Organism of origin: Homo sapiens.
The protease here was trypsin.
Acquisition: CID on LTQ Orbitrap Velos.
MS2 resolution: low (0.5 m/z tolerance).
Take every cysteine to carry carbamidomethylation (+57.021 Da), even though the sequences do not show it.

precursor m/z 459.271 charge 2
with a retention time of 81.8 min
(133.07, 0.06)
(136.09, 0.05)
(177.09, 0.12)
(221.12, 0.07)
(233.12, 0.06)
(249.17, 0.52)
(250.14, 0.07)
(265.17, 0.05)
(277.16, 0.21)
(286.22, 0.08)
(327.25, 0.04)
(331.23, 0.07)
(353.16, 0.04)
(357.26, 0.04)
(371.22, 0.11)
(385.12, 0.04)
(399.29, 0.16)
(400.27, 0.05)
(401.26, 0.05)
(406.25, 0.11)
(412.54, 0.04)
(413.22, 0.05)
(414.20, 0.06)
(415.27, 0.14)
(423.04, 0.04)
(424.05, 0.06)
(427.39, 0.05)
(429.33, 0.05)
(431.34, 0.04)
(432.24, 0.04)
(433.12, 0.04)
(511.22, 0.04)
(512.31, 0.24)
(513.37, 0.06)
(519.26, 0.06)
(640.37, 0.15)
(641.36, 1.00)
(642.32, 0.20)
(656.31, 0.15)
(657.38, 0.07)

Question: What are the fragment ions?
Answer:
641.36: y5
249.17: a2
512.31: y4
277.16: b2
642.32: y5 M+1
399.29: y3
406.25: b3
286.22: y2
513.37: y4 M+1
519.26: b4
400.27: y3 M+1

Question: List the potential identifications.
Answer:
1) YIELLTR[Label:13C(6)15N(4)], 98%

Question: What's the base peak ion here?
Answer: Assignment for m/z 641.36: y5, i.e. the last 5 residues (ELLTR), charge 1+.

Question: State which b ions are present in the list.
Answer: b2, b3 and b4.